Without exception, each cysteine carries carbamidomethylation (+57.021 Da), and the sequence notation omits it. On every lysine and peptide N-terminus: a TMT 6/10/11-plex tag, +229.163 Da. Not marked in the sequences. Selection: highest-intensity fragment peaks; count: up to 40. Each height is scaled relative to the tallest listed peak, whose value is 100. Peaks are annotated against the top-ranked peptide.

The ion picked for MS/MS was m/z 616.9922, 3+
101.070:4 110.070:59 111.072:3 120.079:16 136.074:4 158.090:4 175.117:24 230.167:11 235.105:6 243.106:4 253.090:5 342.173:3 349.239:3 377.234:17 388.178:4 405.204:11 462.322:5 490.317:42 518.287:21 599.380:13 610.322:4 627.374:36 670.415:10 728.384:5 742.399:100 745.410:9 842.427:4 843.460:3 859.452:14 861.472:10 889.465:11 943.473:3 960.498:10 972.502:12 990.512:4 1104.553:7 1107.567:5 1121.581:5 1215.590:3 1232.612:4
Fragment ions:
101.070	immonium Q
110.070	immonium H
111.072	immonium H iso1
120.079	immonium F
158.090	y1-NH3
175.117	y1
230.167	tag ion
243.106	internal-NQ
253.090	internal-HD
342.173	internal-NQV
349.239	a1
377.234	b1
388.178	y3-NH3
405.204	y3
462.322	a2
490.317	b2
518.287	y4
599.380	a3
627.374	b3
728.384	y6-NH3
742.399	b4
745.410	y6
842.427	y7-NH3
859.452	y7
861.472	a5
889.465	b5
943.473	y8-NH3
960.498	y8
972.502	b6-H2O
990.512	b6
1104.553	b7
1107.567	y9
1215.590	b8-NH3
1232.612	b8
Candidate peptides:
* FLHDFTNQVITER 0.99
Calculated mass: 1847.9733 Da
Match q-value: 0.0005
From protein: Cytochrome P450 (NEMVEDRAFT_v1g194368, A7SWY9)
Observed mass: 1847.955 Da
Stretches of unproven order: T11-E12

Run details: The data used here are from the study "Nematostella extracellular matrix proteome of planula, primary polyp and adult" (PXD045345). The biological source of the sample is Nematostella vectensis. The sample: material: decellularized mesoglea (extracellular matrix). The protein sample was treated with trypsin for digestion. Instrument: Q Exactive.